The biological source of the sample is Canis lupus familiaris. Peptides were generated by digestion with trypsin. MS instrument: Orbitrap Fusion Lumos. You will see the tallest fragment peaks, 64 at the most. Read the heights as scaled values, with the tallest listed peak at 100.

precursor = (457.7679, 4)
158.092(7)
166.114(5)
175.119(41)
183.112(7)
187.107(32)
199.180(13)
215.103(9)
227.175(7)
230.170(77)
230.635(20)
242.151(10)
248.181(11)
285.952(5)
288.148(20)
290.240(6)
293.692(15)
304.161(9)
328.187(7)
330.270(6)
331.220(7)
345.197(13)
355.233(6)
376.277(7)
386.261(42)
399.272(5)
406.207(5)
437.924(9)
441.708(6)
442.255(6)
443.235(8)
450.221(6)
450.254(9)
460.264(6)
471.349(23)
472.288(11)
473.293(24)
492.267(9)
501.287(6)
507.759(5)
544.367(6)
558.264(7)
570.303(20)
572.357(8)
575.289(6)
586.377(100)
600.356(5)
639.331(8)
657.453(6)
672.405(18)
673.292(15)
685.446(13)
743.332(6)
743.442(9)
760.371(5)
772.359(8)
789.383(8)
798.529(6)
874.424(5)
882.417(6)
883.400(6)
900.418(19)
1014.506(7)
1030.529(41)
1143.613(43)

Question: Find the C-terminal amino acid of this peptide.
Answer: That is arginine (R).

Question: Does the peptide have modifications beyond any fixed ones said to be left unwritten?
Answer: Yes, the peptide bears a TMT 6/10/11-plex tag on K2.

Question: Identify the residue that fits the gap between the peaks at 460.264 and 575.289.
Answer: Delta = 115.025; match: aspartate (D) (residue mass 115.027).

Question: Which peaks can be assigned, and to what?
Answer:
175.119 y1 +R
331.220 y2 +R
166.114 y2++
460.264 y3 +E
230.635 y3++
575.289 y4 +D
288.148 y4++
789.383 y6 +VD
1030.529 y8 +LQ
1143.613 y9 +L
471.349 b2 +LK[TMT6plex]
586.377 b3 +D
293.692 b3++
685.446 b4 +V
798.529 b5 +L
158.092 y1-NH3
442.255 y3-H2O
443.235 y3-NH3
558.264 y4-NH3
673.292 y5-NH3
772.359 y6-NH3
900.418 y7-NH3
450.221 y7-H2O++
227.175 b2-H2O++
657.453 a4
187.107 int DV-CO
215.103 int DV
242.151 int LQ
328.187 int DVL
355.233 int LLQ
473.293 int K[TMT6plex]D
572.357 int K[TMT6plex]DV
230.170 intact tag

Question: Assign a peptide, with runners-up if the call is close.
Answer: LK[TMT6plex]DVLLQVDDERR (confidence 99%)

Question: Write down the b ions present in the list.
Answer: b2, b3, b4 and b5.

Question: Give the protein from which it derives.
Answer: Myosin-9 (MYH9, Q258K2), residues 1844 to 1856.

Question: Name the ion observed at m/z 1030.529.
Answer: The peak at m/z 1030.529 is y8: the last 8 residues (LQVDDERR), charge 1+.

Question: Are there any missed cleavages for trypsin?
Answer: Count: 2. Location: after K2 and R12.